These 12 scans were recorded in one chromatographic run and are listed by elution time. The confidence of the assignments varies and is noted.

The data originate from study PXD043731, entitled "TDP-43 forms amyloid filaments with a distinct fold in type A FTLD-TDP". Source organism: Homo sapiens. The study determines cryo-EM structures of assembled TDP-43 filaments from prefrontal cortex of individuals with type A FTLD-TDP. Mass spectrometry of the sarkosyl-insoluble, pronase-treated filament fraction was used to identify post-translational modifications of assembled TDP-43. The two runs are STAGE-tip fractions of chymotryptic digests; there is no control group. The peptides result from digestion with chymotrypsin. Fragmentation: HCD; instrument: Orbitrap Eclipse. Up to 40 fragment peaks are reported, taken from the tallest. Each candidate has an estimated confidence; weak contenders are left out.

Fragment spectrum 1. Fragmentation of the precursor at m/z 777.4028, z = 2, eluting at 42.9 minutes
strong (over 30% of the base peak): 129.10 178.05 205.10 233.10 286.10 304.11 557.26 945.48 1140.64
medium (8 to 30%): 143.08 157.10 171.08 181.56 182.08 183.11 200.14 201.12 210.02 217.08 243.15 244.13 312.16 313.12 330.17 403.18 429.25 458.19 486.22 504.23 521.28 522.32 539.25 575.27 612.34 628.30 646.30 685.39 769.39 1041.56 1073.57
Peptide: GGKSVQKNIEVTMY
Probability correct: 0.99
Calculated monoisotopic mass: 1552.7919 Da; Mass error: -0.6 ppm; Explained intensity: 23%; Backbone bonds with an ion: 8 of 13; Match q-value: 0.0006; Protein's organism: Homo sapiens; Peptide ends: one end was not made by the enzyme
Identified fragments: 1140.64 (b11), 313.12 (y2), 182.08 (y1), 1041.56 (b10), 312.16 (b4-H2O), 521.28 (b10++), 612.34 (b12-H2O++), 685.39 (b7), 429.25 (b5), 330.17 (b4), 243.15 (b3)

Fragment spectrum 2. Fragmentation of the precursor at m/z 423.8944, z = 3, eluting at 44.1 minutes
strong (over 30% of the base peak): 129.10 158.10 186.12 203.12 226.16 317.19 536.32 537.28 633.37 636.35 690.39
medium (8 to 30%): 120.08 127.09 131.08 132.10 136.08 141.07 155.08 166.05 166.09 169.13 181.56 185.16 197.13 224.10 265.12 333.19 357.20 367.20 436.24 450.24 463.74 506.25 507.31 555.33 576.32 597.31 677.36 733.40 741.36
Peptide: MVLGKGSFGKVM[+15.9949]
Probability correct: 0.95
Calculated monoisotopic mass: 1268.6621 Da; Mass error: -0.6 ppm; Explained intensity: 20%; Backbone bonds with an ion: 6 of 11; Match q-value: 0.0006; Peptide ends: one end was not made by the enzyme
Identified fragments: 203.12 (a2), 741.36 (y7), 120.08 (imm. F), 166.05 (y1), 450.24 (y4), 265.12 (y2), 463.74 (y9++), 677.36 (y7-CH4SO), 597.31 (y5)

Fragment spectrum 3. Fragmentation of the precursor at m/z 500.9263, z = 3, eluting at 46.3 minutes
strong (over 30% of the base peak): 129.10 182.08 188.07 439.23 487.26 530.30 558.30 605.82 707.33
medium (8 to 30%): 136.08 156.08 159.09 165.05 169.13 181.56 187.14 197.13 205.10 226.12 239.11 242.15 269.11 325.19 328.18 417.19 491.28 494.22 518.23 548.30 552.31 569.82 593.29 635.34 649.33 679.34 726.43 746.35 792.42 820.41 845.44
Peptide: RSSVGAPVEVTHNF as its M+1 isotope
Probability correct: 0.90
Calculated monoisotopic mass: 1498.7528 Da; Explained intensity: 26%; Backbone bonds with an ion: 6 of 13; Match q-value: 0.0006; Protein's organism: Homo sapiens
Identified fragments: 558.30 (b6), 530.30 (a6), 487.26 (b5), 417.19 (y3), 746.35 (y6), 518.23 (y4), 328.18 (b7++)

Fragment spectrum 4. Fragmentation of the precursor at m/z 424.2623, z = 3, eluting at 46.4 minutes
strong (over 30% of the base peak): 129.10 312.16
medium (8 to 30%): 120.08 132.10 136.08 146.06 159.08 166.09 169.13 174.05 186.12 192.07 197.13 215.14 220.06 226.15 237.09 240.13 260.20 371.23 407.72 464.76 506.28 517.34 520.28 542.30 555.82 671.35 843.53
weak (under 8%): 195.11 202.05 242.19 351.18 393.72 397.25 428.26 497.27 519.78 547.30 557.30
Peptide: DAKLGGVIKEKL
Probability correct: 0.90
Calculated monoisotopic mass: 1269.7656 Da; Mass error: -0.4 ppm; Explained intensity: 17%; Backbone bonds with an ion: 5 of 11; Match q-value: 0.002; Protein's organism: Homo sapiens; Peptide ends: one end was not made by the enzyme
Identified fragments: 517.34 (y4), 132.10 (y1), 260.20 (y2), 159.08 (a2), 371.23 (y3-H2O), 843.53 (y8), 542.30 (b6), 428.26 (b4), 242.19 (y2-H2O)

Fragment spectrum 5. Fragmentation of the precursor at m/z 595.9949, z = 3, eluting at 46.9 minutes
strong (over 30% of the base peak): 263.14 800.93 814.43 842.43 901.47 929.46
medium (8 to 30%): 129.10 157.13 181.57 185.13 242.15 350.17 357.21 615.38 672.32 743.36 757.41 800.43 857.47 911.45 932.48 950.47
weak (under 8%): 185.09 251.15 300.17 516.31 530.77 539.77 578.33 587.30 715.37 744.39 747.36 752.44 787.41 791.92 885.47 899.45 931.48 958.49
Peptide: ALSSVRSTETHVERVL as its M+2 isotope
Probability correct: 0.90
Calculated monoisotopic mass: 1782.9588 Da; Explained intensity: 20%; Backbone bonds with an ion: 5 of 15; Protein's organism: Homo sapiens
Identified fragments: 800.93 (y14++ 13C), 157.13 (a2), 615.38 (y5), 800.43 (y14++), 932.48 (b9 13C), 185.13 (b2), 931.48 (b9), 516.31 (y4), 752.44 (y6)

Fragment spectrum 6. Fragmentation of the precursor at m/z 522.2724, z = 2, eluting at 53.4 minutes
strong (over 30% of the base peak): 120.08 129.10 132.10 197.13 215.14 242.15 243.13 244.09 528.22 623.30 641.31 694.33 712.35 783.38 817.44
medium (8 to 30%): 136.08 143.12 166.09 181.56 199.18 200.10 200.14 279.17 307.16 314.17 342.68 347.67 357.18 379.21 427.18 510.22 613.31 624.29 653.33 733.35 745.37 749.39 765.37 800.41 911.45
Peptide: TGMHTIAAQL as its M+1 isotope
Probability correct: 0.99
Calculated monoisotopic mass: 1041.5277 Da; Explained intensity: 60%; Backbone bonds with an ion: 6 of 9; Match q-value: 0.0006; Protein's organism: Homo sapiens
Identified fragments: 712.35 (b7), 243.13 (y2-NH3), 783.38 (b8), 132.10 (y1), 242.15 (y2-H2O), 641.31 (b6), 528.22 (b5), 694.33 (b7-H2O), 623.30 (b6-H2O), 197.13 (TI-H2O internal), 215.14 (TI internal), 765.37 (b8-H2O), 510.22 (b5-H2O), 200.10 (AQ internal), 427.18 (b4), 347.67 (b7-H2O++), 314.17 (y3-NH3), 911.45 (b9), 613.31 (a6)

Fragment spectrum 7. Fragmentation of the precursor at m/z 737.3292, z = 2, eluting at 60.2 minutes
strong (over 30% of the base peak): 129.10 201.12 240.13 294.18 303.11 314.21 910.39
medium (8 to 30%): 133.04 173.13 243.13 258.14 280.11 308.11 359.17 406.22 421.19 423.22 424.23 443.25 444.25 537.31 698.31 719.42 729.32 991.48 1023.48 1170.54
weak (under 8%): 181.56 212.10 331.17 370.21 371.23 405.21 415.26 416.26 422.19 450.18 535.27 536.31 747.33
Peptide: AAC[+57.0215]FLPDSSRADY as its M+1 isotope
Probability correct: 0.90
Calculated monoisotopic mass: 1471.6402 Da; Explained intensity: 31%; Backbone bonds with an ion: 4 of 12; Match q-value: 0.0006; Protein's organism: Homo sapiens
Identified fragments: 910.39 (y8), 303.11 (b3), 698.31 (y6), 1023.48 (y9), 133.04 (imm. C(cam)), 1170.54 (y10), 421.19 (C[+57.0215]FL internal), 331.17 (SSR internal), 450.18 (b4), 422.19 (a4)

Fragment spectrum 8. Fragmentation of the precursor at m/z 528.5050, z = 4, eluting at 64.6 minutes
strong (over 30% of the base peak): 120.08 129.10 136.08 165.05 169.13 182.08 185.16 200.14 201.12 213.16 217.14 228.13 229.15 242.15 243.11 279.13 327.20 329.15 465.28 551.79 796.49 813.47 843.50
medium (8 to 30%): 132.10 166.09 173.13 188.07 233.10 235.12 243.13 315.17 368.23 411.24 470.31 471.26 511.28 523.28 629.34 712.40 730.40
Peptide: IMEDTIEDKLDTKHYPY
Probability correct: 0.60
Identified fragments: 279.13 (y2), 182.08 (y1), 136.08 (imm. Y), 217.14 (a2)

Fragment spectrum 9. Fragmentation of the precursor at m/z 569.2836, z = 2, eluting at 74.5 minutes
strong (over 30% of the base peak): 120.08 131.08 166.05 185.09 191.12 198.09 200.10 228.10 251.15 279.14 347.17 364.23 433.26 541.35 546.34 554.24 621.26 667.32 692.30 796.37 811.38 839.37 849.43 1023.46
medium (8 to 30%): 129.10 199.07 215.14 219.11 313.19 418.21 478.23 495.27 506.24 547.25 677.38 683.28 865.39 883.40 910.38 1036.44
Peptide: AFQAEIAQLM[+15.9949]
Probability correct: 0.99
Calculated monoisotopic mass: 1136.5536 Da; Mass error: -0.8 ppm; Explained intensity: 29%; Backbone bonds with an ion: 7 of 9; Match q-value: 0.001; Peptide ends: one end was not made by the enzyme
Identified fragments: 279.14 (y2), 166.05 (y1), 120.08 (imm. F), 191.12 (a2), 347.17 (b3), 547.25 (b5), 313.19 (IAQ internal), 219.11 (b2), 215.14 (y2-CH4SO), 478.23 (y4), 418.21 (b4)

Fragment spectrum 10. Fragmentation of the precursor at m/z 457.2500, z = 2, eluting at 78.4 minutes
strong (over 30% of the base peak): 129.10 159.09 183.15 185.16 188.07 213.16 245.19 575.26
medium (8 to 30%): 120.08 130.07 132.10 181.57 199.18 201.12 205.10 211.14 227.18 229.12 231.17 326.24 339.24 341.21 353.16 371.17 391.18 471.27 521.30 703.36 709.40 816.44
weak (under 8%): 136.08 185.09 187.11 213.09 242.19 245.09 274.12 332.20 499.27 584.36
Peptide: PLKPSWW
Probability correct: 0.99
Calculated monoisotopic mass: 912.4858 Da; Mass error: -0.4 ppm; Explained intensity: 30%; Backbone bonds with an ion: 5 of 6; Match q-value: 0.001; Protein's organism: Homo sapiens
Identified fragments: 159.09 (imm. W), 183.15 (a2), 575.26 (y4), 205.10 (y1), 703.36 (y5), 371.17 (PSW internal), 816.44 (y6), 211.14 (b2), 353.16 (PSW-H2O internal), 709.40 (b6), 339.24 (b3), 391.18 (y2), 499.27 (KPSW internal)

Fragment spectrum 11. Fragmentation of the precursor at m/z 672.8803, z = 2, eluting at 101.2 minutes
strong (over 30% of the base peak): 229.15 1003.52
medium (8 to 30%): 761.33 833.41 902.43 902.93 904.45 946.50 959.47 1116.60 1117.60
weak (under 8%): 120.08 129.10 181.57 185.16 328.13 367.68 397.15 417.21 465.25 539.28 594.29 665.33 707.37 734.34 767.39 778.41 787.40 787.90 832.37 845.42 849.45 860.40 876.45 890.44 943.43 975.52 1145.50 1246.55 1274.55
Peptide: LGPAAEIDHVIPL
Probability correct: 0.90
Calculated monoisotopic mass: 1343.7449 Da; Mass error: +0.9 ppm; Explained intensity: 50%; Backbone bonds with an ion: 5 of 12; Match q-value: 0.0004; Protein's organism: Homo sapiens; Peptide ends: one end was not made by the enzyme
Identified fragments: 229.15 (y2), 1003.52 (b10), 1117.60 (b11 13C), 1116.60 (b11), 904.45 (b9), 975.52 (a10), 465.25 (IDHV internal), 876.45 (a9), 539.28 (b6), 767.39 (b8)

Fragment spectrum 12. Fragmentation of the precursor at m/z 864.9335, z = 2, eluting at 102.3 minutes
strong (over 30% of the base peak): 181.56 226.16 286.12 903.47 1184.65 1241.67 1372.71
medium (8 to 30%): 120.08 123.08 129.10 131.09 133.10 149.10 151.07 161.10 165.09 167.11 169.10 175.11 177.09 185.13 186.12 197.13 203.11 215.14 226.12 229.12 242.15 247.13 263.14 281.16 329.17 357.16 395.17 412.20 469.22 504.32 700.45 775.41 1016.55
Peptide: MGPAMGPALGAGIERMGL
Probability correct: 0.90
Calculated monoisotopic mass: 1727.8521 Da; Mass error: +0.2 ppm; Explained intensity: 42%; Backbone bonds with an ion: 7 of 17; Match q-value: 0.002; Protein's organism: Homo sapiens; Peptide ends: one end was not made by the enzyme
Identified fragments: 1241.67 (y13), 1184.65 (y12), 903.47 (y9), 1372.71 (y14), 286.12 (b3), 1016.55 (y10), 357.16 (b4), 775.41 (y7), 226.12 (GPA internal), 329.17 (a4)